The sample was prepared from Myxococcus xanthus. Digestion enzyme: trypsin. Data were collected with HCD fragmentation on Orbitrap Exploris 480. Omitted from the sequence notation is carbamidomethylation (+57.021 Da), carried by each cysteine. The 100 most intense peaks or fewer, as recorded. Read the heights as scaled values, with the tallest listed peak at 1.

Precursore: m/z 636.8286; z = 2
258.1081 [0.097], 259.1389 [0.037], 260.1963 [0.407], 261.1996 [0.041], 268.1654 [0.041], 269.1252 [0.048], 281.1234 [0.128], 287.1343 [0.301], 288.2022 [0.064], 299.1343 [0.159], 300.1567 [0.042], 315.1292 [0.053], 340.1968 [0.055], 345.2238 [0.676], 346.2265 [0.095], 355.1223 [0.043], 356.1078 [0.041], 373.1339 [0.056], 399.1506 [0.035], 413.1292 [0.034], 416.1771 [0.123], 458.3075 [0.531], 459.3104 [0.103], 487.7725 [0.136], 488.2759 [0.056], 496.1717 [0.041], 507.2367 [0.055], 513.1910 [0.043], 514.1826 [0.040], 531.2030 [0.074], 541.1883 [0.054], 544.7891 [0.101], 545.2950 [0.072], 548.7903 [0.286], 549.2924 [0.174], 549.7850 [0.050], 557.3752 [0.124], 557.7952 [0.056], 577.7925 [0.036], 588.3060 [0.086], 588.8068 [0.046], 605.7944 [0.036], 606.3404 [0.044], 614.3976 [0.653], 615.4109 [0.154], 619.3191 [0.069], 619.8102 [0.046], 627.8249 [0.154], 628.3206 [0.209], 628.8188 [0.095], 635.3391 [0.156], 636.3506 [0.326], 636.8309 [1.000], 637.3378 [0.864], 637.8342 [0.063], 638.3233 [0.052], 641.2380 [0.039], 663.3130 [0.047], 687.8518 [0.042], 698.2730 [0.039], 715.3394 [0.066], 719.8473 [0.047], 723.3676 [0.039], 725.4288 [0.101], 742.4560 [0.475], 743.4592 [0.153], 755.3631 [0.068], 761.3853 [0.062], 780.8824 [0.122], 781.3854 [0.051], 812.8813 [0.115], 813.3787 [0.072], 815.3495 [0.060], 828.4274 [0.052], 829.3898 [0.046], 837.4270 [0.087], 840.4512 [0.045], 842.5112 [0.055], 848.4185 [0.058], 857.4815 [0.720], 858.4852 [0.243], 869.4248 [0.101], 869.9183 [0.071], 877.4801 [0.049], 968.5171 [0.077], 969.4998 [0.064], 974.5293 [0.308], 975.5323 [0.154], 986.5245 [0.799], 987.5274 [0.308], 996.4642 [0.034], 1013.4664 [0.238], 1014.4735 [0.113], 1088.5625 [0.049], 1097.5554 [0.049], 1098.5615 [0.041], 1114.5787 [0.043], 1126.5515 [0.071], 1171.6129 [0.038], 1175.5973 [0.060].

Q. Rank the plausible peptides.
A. TGQEDQGVIGLR
Chance of being right: 0.99
Alternatives: none in contention

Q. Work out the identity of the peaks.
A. 258.1081 is internal QE, 259.1389 is a3, 269.1252 is b3-18, 287.1343 is b3, 288.2022 is y2, 315.1292 is internal GQE, 345.2238 is y3, 346.2265 is y3 M+1, 355.1223 is internal QED-18, 373.1339 is internal QED, 399.1506 is b4-17, 416.1771 is b4, 458.3075 is y4, 459.3104 is y4 M+1, 513.1910 is b5-18, 531.2030 is b5, 548.7903 is y10-18^2, 549.2924 is y10-18^2 M+1, 557.3752 is y5, 557.7952 is y10^2, 577.7925 is y11-17^2, 614.3976 is y6, 627.8249 is p-18^2, 628.3206 is p-17^2, 628.8188 is p-17^2 M+1, 636.8309 is p^2, 637.3378 is p^2 M+1, 637.8342 is p^2 M+2, 698.2730 is b7-18, 725.4288 is y7-17, 742.4560 is y7, 743.4592 is y7 M+1, 815.3495 is b8, 840.4512 is y8-17, 857.4815 is y8, 858.4852 is y8 M+1, 968.5171 is y9-18, 969.4998 is y9-17, 986.5245 is y9, 987.5274 is y9 M+1, 1097.5554 is y10-17, 1098.5615 is y10-17 M+1, 1114.5787 is y10, 1171.6129 is y11

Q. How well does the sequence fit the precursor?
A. m/z (calc) = 636.8308; error = -3.4 ppm.

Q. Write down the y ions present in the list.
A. y2, y3, y4, y5, y6, y7, y8, y9, y10 and y11.

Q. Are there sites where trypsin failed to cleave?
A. Zero missed sites.

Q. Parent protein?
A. Crp/Fnr family transcriptional regulator (BHS09_31385, A0AAE6G5I9), residues 402 to 413; the same sequence is also encoded elsewhere (other genes: 1).